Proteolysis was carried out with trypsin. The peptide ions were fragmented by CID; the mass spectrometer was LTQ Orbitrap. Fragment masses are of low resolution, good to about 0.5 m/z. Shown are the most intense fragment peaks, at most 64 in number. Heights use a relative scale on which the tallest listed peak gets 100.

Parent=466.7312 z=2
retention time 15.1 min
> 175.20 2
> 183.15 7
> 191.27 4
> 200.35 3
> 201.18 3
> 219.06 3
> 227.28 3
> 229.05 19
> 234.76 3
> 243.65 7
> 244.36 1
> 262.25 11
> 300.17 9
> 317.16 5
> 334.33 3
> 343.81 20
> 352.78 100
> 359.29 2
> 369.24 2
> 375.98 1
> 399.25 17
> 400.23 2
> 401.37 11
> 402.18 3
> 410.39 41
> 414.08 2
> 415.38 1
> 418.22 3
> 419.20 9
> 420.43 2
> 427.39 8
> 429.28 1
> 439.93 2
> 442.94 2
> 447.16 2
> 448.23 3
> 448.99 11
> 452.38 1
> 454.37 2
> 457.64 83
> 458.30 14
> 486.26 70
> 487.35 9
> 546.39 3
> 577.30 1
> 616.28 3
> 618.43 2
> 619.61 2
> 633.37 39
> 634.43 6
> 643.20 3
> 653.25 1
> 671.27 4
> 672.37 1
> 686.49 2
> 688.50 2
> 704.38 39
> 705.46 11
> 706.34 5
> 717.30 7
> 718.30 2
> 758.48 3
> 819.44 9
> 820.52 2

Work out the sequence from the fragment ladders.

The precursor ion (m/z 466.7312, charge 2+) has a neutral mass of 931.448 Da.

Here is the y series, read from the C-terminus and starting from water plus a proton (19.018):
y1 175.20: +156.18 = R
y2 262.25: +87.05 = S
y3 399.25: +137.00 = H
y4 486.26: +87.01 = S
y5 633.37: +147.11 = F
y6 704.38: +71.01 = A
y7 819.44: +115.06 = D
What remains between the final y ion and the whole peptide (MH+)? 113.02 = L/I

The b-ion series, read from the N-terminus, with a start of 1.007 (one proton):
b2 229.05: +228.04 = a gap that fits D + L/I, or E + V, or M + P, or N + N (order open)
b3 300.17: +71.12 = A
b? 671.27: +371.10 = residues not identified by this step
b? 758.48: +87.21 = S
MH+ minus water minus the last b ion: 155.96 = R

The peptide comes out as LDAFSHSR, calculated mass 931.451 Da. Telling L from I takes more than these masses.

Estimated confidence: very strong
Assignments: 175.20 y1; 262.25 y2; 399.25 y3; 486.26 y4; 243.65 y4 2+; 633.37 y5; 317.16 y5 2+; 704.38 y6; 352.78 y6 2+; 819.44 y7; 410.39 y7 2+; 229.05 b2; 300.17 b3; 671.27 b6; 758.48 b7; 616.28 y5-NH3; 343.81 y6-H2O 2+; 401.37 y7-H2O 2+; 201.18 a2; 457.64 precursor-H2O 2+; 400.23 y3 iso1; 487.35 y4 iso1; 634.43 y5 iso1; 672.37 b6 iso1; 705.46 y6 iso1; 820.52 y7 iso1